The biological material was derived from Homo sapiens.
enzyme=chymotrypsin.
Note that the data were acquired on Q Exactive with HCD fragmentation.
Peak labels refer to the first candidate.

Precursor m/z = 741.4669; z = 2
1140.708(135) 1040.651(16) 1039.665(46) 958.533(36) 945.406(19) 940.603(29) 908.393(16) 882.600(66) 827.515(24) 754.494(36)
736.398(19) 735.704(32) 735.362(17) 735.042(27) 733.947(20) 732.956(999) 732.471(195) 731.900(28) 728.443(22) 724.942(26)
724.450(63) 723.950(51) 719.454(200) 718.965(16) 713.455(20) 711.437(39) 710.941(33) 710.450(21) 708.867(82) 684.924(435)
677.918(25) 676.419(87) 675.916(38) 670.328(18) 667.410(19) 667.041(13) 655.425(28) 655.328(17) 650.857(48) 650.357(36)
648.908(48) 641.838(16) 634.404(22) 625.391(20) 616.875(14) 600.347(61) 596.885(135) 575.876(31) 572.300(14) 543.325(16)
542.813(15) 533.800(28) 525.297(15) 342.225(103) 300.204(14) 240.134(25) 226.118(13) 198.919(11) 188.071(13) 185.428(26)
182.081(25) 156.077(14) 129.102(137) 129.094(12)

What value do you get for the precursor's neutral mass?
(m/z − 1.00728) × 2 = 1480.919 Da.

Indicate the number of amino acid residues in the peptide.
14 residues.

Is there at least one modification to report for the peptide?
No, none to report.

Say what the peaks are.
732.956 = precursor-NH3²⁺; 732.471 = precursor-H2O²⁺; 596.885 = b11²⁺; 1140.708 = y11; 342.225 = b3; 600.347 = y6; 648.908 = y12²⁺; 1039.665 = y10; 675.916 = b13²⁺; 754.494 = b7; 940.603 = y9; 655.425 = b6; 827.515 = y8; 728.443 = y7; 625.391 = b12²⁺; 667.410 = b13-NH3²⁺; 543.325 = y5

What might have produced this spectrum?
1. KGRTVIVKGPRGTL: confident, 99%

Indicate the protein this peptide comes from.
Large ribosomal subunit protein uL6 (RPL9, P32969), residues 21 to 34.

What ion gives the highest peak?
m/z 732.956 is due to precursor-NH3²⁺, that is, the whole peptide after loss of ammonia.